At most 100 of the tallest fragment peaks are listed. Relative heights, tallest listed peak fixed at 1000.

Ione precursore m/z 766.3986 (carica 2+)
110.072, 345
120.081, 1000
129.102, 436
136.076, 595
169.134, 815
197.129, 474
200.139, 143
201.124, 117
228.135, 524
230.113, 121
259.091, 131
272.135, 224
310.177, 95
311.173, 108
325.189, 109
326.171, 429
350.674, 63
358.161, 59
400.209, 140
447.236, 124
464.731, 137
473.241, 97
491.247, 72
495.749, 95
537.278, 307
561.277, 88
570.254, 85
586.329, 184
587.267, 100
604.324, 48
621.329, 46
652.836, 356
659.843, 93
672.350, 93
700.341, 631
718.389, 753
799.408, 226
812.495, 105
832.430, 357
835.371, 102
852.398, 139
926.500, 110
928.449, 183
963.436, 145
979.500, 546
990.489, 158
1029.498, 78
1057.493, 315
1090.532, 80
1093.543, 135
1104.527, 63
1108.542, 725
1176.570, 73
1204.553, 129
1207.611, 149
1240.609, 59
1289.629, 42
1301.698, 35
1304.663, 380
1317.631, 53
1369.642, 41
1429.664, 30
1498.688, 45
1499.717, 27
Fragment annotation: immonium F = 120.08, a2 = 200.14, b2 = 228.14, NPV internal = 311.17, b3 = 325.19, PVE internal = 326.17, PVEF internal = 473.24, y11^2 = 652.84, y6 = 718.39, y7 = 832.43, y8 = 979.50, y9-18 = 1090.53, y9 = 1108.54, y10 = 1207.61, y11 = 1304.66
Rank 1: INPVEFNPEFVAR (confidence 0.99)
PTMs: none; Formula: C71H106N18O20; Monoisotopic mass: 1530.7831 Da; Precursor mass error: -0.3 ppm; Explained intensity: 42%; Protein: Multifunctional methyltransferase subunit TRM112-like protein (Trmt112, Q9DCG9); Residues: 32-44; Measured neutral mass: 1530.783 Da; Stretches of unproven order: I1-N2, P8-R13
Likely interfering peptide: RDPPAYVEEFLQQYNHYK (3+, m/z 766.37): b2 = 272.14, y2 = 310.18, y3 = 447.24, b5 = 537.28, y4 = 561.28, b6 = 700.34, b7 = 799.41, y6 = 852.40, b8 = 928.45, b9 = 1057.49, y8 = 1093.54, y9 = 1240.61, y11 = 1498.69

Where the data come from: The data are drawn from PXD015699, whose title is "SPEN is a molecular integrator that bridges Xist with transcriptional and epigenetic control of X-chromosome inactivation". In terms of species, the sample is from Mus musculus. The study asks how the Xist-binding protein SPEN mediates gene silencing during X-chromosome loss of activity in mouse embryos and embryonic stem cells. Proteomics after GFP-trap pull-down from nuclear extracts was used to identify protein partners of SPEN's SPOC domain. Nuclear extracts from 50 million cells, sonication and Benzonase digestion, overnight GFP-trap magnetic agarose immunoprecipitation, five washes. Conditions of this sample: material: nuclear extract; extract: GFP-trap immunoprecipitate. Proteins were subjected to digestion with trypsin. Peptides were fragmented with HCD and the spectra were recorded on Q Exactive HF-X.